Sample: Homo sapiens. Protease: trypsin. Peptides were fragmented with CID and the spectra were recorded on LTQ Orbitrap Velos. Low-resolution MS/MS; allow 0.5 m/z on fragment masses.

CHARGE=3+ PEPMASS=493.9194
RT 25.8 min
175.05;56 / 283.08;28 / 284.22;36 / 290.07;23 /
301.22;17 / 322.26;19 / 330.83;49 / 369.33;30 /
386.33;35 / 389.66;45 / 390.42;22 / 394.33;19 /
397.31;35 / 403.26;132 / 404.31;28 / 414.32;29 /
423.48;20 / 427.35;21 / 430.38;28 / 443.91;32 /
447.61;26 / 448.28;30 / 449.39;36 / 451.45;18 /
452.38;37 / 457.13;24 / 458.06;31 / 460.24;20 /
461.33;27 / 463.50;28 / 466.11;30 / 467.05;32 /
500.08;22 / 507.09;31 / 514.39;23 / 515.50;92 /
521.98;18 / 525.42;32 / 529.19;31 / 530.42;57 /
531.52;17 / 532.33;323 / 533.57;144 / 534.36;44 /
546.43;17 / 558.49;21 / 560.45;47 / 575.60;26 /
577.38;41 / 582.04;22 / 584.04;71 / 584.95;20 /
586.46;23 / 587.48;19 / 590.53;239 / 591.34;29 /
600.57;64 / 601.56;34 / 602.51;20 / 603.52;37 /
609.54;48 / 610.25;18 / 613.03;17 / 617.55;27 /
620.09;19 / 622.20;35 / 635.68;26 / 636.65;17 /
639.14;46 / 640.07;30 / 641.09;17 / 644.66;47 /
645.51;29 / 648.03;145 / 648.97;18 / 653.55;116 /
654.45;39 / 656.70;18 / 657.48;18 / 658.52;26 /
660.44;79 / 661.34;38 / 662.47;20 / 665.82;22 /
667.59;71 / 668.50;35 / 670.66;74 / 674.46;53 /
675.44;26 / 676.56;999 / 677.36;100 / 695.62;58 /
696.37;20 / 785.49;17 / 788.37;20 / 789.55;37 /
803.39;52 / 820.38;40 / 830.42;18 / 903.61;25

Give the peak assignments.
403.26 = y3 +LDR; 532.33 = y4 +E; 660.44 = y5 +K; 789.55 = y6 +E; 903.61 = y7 +N; 590.53 = y9(2+) +IY; 648.03 = y10(2+) +D; 676.56 = y11(2+) +G; 414.32 = b4; 577.38 = b5 +Y; 820.38 = b7 +NE; 653.55 = b11(2+); 404.31 = y3+i; 661.34 = y5+i

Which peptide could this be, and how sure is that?
* KGDIYNEKELDR, 99%

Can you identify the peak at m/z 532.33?
Ion: y4. m/z: 532.33. Corresponds to the last 4 residues (ELDR), charge 1+.

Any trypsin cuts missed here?
2 (after K1 and K8).

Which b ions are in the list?
b4, b5, b7 and b11.

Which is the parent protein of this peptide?
Cadherin-5 (CDH5, P33151), residues 424 to 435.